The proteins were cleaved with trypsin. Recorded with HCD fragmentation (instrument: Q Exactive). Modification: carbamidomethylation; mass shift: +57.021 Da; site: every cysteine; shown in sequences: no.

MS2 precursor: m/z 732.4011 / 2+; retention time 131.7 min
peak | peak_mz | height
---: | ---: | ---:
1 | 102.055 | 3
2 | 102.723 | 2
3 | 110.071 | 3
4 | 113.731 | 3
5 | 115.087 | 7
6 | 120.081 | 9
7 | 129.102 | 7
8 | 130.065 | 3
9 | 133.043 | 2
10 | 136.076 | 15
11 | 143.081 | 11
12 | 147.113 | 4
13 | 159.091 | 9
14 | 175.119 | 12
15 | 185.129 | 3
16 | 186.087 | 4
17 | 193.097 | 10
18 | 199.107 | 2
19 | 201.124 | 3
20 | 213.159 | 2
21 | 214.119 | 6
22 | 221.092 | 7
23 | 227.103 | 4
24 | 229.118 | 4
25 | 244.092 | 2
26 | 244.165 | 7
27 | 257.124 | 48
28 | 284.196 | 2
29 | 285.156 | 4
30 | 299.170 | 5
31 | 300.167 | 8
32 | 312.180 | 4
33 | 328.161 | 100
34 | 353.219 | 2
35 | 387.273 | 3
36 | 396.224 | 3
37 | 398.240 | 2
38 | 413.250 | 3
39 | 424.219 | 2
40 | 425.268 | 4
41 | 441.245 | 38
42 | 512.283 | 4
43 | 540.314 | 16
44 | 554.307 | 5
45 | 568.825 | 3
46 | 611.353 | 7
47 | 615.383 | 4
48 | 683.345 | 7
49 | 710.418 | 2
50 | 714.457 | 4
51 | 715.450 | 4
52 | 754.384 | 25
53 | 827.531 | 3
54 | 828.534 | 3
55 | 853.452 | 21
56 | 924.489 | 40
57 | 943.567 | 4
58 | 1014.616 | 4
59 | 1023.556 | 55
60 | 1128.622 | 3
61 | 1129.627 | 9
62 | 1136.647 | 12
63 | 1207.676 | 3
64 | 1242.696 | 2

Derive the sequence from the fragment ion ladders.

With m/z 732.4011 and charge 2+, the precursor has a neutral mass of 1462.788 Da.

y ions in order from the C-terminus, measured from water plus a proton (19.018):
y1 175.119: +156.101 = R
y2 312.180: +137.061 = H
y4 554.307: +242.127 = possibly E + L/I, or K + N (order not shown)
y5 683.345: +129.038 = E
y6 754.384: +71.039 = A
y7 853.452: +99.068 = V
y8 924.489: +71.037 = A
y9 1023.556: +99.067 = V
y10 1136.647: +113.091 = L/I
y11 1207.676: +71.029 = A
The last y ion falls 256.12 short of MH+, which corresponds to maybe Q + Q

Beginning at a proton (1.007), read the b ions from the N-terminus:
b 143.081: +142.074 = maybe A + A
b 257.124: +114.043 = N
b 328.161: +71.037 = A
b 441.245: +113.084 = L/I
b 540.314: +99.069 = V
b 611.353: +71.039 = A
b 710.418: +99.065 = V

What the steps support is [142.074]NALVAVAE[242.127]HR; they leave the rest open. L is written for L/I.

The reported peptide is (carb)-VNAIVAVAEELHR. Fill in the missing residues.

142.074: (carb)-V, 142.074 by calculation
242.127: EL, 242.127 by calculation
The whole peptide comes to 1462.789 Da, against 1462.788 measured.

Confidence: probable, 90%
Peaks accounted for: Imm-E = 102.055, Imm-H = 110.071, a1 = 115.087, b1 = 143.081, y1 = 175.119, internal AI = 185.129, internal NA = 186.087, internal IV = 213.159, b2 = 257.124, internal AIV = 284.196, internal NAI = 299.170, a3 = 300.167, y2 = 312.180, b3 = 328.161, internal NAIV = 398.240, a4 = 413.250, b4-NH3 = 424.219, b4 = 441.245, y9^2 = 512.283, b5 = 540.314, y4 = 554.307, y10^2 = 568.825, b6 = 611.353, y5 = 683.345, b7 = 710.418, y6 = 754.384, y7 = 853.452, y8 = 924.489, y9 = 1023.556, y10 = 1136.647, y11 = 1207.676